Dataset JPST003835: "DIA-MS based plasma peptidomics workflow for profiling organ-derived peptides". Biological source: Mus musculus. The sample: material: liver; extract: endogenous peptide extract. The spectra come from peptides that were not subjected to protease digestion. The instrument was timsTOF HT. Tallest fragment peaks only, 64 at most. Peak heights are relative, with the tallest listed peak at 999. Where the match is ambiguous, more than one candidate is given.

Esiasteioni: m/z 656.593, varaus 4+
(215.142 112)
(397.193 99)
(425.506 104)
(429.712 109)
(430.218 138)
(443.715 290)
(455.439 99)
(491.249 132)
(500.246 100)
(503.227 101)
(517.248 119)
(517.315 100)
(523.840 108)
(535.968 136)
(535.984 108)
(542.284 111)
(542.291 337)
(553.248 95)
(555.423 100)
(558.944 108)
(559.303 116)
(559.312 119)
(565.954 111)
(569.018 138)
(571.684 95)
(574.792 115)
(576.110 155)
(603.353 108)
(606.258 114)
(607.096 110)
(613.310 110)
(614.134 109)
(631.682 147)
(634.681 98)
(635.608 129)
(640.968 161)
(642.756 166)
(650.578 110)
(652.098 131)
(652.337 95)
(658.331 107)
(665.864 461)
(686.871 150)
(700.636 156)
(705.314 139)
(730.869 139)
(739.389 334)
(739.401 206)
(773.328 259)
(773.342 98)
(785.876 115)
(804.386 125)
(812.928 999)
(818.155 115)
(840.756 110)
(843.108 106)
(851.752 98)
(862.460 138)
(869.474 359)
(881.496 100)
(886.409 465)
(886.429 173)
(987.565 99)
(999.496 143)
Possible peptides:
1) PSKESDELIFFVNGKKVTERNAD | highly likely
Mods: none
Calculated mass: 2622.3289 Da
Explained intensity: 43%
Neutral mass: 2622.343 Da
Residues the ladder does not order: P1-E7, V12-N13, G14-K16, T18-D23
Peaks accounted for: 443.715 -> b8^2+; 491.249 -> b9-18^2+; 500.246 -> b9^2+; 542.284 -> y14^3+; 559.303 -> y10^2+; 652.098 -> precursor-18^4+; 652.337 -> precursor-17^4+; 665.864 -> y12^2+; 705.314 -> y6; 730.869 -> y13-17^2+; 739.389 -> y13^2+; 773.328 -> b7; 804.386 -> y7; 812.928 -> y14^2+; 869.474 -> y15^2+; 886.409 -> b8; 999.496 -> b9